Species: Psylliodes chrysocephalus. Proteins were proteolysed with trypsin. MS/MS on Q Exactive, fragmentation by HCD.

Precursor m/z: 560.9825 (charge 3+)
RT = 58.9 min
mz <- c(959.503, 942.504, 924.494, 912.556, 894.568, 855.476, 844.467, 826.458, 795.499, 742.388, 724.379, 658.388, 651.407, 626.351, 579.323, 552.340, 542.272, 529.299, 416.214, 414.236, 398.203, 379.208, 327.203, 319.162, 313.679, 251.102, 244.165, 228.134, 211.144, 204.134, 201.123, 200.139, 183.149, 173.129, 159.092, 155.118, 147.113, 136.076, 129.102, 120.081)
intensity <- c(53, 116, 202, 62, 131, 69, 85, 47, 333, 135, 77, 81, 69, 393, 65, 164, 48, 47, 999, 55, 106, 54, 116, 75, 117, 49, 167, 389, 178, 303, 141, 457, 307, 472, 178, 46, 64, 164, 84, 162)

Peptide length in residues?
Length: 15 residues.

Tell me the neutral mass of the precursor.
1679.926 Da; that is (m/z − 1.00728) times 3.

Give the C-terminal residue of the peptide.
Lysine, written K.

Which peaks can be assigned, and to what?
| m/z | ion |
|---|---|
| 147.113 | y1 +K |
| 204.134 | y2 +G |
| 319.162 | y3 +D |
| 416.214 | y4 +P |
| 529.299 | y5 +I |
| 626.351 | y6 +P |
| 313.679 | y6++ |
| 201.123 | b2 +SL |
| 579.323 | b5 +IQH |
| 742.388 | b6 +Y |
| 855.476 | b7 +L |
| 942.504 | b8 +S |
| 129.102 | y1-H2O |
| 398.203 | y4-H2O |
| 724.379 | b6-H2O |
| 924.494 | b8-H2O |
| 173.129 | a2 |
| 183.149 | int LP-CO |
| 211.144 | int LP |
| 379.208 | int IQH |
| 542.272 | int IQHY |
| 136.076 | imm. Y |

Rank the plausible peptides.
1. SLIQHYLSLPIPDGK (99%)

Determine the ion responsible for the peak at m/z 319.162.
The ion y3 accounts for m/z 319.162: the last 3 residues (DGK), charge 1+.